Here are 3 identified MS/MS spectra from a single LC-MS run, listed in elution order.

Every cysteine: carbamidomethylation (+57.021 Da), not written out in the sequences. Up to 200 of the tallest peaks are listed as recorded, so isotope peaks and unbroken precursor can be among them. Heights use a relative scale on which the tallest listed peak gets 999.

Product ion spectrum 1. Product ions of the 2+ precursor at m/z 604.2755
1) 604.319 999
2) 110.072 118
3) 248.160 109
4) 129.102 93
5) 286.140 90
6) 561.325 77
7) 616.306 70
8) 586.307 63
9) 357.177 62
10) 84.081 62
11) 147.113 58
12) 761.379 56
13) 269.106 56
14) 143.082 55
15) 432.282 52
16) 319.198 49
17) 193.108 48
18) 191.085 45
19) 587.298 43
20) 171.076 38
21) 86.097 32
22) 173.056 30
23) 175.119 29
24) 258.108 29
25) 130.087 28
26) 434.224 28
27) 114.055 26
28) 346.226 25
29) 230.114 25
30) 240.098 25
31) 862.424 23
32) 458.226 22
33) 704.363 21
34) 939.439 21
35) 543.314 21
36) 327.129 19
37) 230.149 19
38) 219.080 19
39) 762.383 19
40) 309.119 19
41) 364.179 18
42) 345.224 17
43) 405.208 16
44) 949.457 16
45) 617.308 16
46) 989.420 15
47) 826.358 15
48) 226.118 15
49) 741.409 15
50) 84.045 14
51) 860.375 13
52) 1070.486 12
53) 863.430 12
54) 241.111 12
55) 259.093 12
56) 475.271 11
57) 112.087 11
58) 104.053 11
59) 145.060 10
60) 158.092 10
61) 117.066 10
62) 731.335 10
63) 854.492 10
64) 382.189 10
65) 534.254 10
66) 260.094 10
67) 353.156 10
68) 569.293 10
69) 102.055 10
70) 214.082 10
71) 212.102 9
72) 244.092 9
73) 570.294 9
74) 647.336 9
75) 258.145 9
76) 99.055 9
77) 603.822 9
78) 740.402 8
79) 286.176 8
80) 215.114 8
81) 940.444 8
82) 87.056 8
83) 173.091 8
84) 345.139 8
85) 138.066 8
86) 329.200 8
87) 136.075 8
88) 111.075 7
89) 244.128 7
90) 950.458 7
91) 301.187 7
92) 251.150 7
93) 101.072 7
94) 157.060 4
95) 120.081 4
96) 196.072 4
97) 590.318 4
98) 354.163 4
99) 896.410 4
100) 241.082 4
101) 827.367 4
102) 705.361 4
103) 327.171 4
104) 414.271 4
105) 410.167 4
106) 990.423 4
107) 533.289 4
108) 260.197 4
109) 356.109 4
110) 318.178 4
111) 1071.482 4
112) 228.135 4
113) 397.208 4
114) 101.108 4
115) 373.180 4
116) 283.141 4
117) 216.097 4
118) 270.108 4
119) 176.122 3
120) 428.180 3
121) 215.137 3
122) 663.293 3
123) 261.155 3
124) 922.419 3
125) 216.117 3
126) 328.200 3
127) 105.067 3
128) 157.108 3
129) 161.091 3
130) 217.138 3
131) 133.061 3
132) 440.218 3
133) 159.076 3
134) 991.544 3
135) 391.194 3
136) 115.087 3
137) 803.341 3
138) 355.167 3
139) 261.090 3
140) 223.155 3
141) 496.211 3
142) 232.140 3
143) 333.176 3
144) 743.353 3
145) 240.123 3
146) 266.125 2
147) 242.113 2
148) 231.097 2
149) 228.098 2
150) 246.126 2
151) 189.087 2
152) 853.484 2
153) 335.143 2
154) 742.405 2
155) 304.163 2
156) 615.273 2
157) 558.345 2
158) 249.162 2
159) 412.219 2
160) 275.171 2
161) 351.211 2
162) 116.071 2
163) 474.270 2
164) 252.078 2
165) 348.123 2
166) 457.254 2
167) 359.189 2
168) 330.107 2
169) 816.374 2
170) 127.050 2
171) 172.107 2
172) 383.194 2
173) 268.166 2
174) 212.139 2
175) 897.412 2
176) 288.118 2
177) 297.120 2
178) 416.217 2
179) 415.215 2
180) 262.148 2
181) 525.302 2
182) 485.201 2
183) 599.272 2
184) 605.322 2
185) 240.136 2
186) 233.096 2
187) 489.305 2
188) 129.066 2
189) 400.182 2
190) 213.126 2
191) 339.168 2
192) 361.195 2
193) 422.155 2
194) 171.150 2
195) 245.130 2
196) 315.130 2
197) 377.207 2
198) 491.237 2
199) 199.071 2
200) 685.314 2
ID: (+43.01)-AGSSTGGGGVGETK - very likely, 90%
Calculated monoisotopic mass: 1206.5477 Da | Mass error: -9.3 ppm | Protein: Segment polarity protein dishevelled homolog DVL-2 (DVL2, O14641) | Protein's organism: Homo sapiens | Precursor neutral mass: 1206.536 Da | Stretches of unproven order: A1-S3
Interpreted peaks: 84.05: imm E-H2O, 84.08: imm K-NH3, 87.06: a1, 101.11: imm K, 102.06: imm E, 129.10: y1-H2O, 130.09: y1-NH3, 147.11: y1, 230.15: y2-H2O, 248.16: y2, 249.16: y2 13C, 359.19: y3-H2O, 377.21: y3, 416.22: y4-H2O, 434.22: y4, 533.29: y5, 590.32: y6, 647.34: y7, 704.36: y8, 705.36: y8 13C, 761.38: y9, 762.38: y9 13C, 862.42: y10, 863.43: y10 13C, 949.46: y11, 950.46: y11 13C
Probably mixed in: HMIYEESGNK, charge 2, m/z 604.27; its peaks: 261.16: y2, 269.11: b2, 318.18: y3, 382.19: b3, 405.21: y4, 534.25: y5, 663.29: y6, 803.34: b6, 826.36: y7, 939.44: y8, 1070.49: y9

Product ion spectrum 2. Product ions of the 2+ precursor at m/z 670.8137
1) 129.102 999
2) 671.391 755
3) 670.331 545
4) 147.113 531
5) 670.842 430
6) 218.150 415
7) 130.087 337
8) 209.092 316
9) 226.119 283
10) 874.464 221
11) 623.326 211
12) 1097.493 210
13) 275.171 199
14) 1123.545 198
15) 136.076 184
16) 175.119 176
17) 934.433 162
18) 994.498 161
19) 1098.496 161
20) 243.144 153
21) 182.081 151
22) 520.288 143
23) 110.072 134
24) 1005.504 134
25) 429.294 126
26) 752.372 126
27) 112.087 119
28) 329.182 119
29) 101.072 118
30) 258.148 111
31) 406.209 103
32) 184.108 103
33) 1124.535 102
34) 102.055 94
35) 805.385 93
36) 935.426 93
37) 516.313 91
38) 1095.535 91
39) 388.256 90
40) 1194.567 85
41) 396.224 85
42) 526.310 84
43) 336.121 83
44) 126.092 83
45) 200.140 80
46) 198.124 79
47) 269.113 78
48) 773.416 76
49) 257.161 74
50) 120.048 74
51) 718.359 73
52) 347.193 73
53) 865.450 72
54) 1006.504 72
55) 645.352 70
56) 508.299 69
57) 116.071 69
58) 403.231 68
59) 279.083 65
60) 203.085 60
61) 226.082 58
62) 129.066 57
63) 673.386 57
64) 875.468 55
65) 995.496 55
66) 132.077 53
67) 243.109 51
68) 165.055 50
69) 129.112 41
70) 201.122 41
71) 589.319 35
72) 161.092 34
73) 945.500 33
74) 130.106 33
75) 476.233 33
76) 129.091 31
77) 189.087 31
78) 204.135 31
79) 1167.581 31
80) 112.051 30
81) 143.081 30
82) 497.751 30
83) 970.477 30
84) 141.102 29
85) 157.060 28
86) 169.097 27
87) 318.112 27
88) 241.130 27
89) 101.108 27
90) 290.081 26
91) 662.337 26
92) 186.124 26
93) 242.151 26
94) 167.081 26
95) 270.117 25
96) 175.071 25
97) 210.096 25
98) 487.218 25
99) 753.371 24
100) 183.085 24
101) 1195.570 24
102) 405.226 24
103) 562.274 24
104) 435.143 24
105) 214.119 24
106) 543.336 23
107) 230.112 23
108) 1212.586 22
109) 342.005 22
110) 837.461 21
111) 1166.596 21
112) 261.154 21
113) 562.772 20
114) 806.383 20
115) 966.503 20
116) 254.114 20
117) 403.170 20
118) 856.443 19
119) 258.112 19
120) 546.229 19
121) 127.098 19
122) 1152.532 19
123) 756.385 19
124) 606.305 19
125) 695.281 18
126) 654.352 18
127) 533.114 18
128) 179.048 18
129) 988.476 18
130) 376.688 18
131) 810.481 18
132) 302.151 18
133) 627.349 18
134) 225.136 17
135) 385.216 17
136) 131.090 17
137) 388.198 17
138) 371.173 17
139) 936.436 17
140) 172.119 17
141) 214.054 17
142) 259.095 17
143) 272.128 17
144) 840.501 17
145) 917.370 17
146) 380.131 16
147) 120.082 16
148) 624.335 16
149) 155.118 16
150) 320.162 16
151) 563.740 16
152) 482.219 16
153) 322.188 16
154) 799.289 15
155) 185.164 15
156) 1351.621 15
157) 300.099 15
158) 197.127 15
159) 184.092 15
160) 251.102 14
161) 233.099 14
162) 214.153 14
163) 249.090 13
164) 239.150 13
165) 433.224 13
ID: NKYECELQGAK selected as M+1 - very likely, 85% / none of these - long shot, 15%
Calculated monoisotopic mass: 1338.6238 Da | Protein: Breast cancer metastasis-suppressor 1 (BRMS1, Q9HCU9) | Protein's organism: Homo sapiens | Precursor neutral mass: 1339.613 Da (M+1 peak) | Stretches of unproven order: N1-K2
Interpreted peaks: 101.07: imm Q, 101.11: imm K, 102.06: imm E, 129.10: y1-H2O, 130.09: y1-NH3, 130.11: y1-H2O 13C, 131.09: y1-NH3 13C, 136.08: imm Y, 147.11: y1, 200.14: y2-H2O, 201.12: y2-NH3, 218.15: y2, 225.14: b2-H2O, 226.12: b2-NH3, 243.14: b2, 257.16: y3-H2O, 258.15: y3-NH3, 275.17: y3, 388.20: b3-H2O, 403.23: y4, 406.21: b3, 516.31: y5, 627.35: y6-H2O, 645.35: y6, 695.28: b5, 805.39: y7, 806.38: y7 13C, 934.43: y8, 1097.49: y9, 1098.50: y9 13C
Probably mixed in: STM(+15.99)MTQEQIQK, charge 2, m/z 670.81; its peaks: 189.09: b2, 336.12: b3, 388.26: y3, 773.42: y6, 874.46: y7, 1005.50: y8, 1152.53: y9

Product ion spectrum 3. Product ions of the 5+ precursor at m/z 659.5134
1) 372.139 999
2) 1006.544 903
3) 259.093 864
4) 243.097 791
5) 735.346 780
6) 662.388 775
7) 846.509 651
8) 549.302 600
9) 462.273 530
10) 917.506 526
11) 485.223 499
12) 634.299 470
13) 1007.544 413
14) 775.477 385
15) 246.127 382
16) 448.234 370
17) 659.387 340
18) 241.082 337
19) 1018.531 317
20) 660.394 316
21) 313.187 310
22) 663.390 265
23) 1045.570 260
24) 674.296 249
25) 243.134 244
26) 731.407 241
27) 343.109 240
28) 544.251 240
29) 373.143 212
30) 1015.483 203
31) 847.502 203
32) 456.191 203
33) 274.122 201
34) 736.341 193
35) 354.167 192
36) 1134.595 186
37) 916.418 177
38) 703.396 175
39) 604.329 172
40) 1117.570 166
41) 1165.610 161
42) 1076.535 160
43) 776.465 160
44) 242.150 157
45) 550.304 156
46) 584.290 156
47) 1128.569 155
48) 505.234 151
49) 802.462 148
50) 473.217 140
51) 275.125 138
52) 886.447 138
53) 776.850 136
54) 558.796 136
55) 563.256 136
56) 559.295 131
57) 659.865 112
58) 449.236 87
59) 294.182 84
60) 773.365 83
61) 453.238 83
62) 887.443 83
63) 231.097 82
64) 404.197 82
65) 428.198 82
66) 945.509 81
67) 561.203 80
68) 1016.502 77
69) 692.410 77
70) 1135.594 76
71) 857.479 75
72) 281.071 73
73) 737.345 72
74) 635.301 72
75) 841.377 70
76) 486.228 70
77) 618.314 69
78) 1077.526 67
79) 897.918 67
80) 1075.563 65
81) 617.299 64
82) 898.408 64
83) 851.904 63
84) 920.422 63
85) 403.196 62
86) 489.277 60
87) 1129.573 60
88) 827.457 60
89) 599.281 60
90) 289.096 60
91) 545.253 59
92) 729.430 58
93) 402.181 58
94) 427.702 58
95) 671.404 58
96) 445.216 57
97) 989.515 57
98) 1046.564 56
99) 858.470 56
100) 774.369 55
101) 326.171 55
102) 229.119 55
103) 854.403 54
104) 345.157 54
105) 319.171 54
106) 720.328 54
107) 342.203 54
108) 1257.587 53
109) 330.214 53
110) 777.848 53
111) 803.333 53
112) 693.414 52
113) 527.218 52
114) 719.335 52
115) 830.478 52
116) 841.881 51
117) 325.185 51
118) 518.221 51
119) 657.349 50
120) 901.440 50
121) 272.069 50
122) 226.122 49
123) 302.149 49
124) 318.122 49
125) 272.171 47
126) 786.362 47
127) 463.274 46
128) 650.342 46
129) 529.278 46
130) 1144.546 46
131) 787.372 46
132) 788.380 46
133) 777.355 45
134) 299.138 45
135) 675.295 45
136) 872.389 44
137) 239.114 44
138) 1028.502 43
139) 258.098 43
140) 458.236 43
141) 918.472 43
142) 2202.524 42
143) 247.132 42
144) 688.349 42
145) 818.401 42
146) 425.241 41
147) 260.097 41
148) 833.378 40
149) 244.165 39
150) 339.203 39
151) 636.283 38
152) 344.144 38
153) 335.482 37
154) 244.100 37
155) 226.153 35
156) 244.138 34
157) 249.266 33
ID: (+42.01)-AEELVLERCDLELETNGRDHHTADLCR - near certain, 99%
Calculated monoisotopic mass: 3292.5201 Da | Mass error: +3.2 ppm | Protein: Protein-glutamine gamma-glutamyltransferase 2 (TGM2, P21980) | Protein's organism: Homo sapiens | Precursor neutral mass: 3292.531 Da | Stretches of unproven order: A1-E2, L6-D10, L11-E12, T15-D19, L25-R27
Interpreted peaks: 243.10: b2, 244.10: b2 13C, 318.12: y2-NH3, 342.20: internal ELV, 344.14: a3, 372.14: b3, 373.14: b3 13C, 427.70: y7-H2O(2+), 428.20: y7-NH3(2+), 448.23: y3, 449.24: y3 13C, 485.22: b4, 486.23: b4 13C, 505.23: y8(2+), 545.25: y4-H2O, 563.26: y4, 584.29: b5, 634.30: y5, 635.30: y5 13C, 735.35: y6, 776.85: y13(2+), 777.36: y13(2+) 13C, 841.38: y14(2+), 841.88: y14(2+) 13C, 854.40: y7-H2O, 897.92: y15(2+), 1257.59: b10

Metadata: Sample source (organism): Homo sapiens. The sample: material: cell line; strain: OVSAHO. Proteolytic enzyme: trypsin. Which fragmentation method? HCD.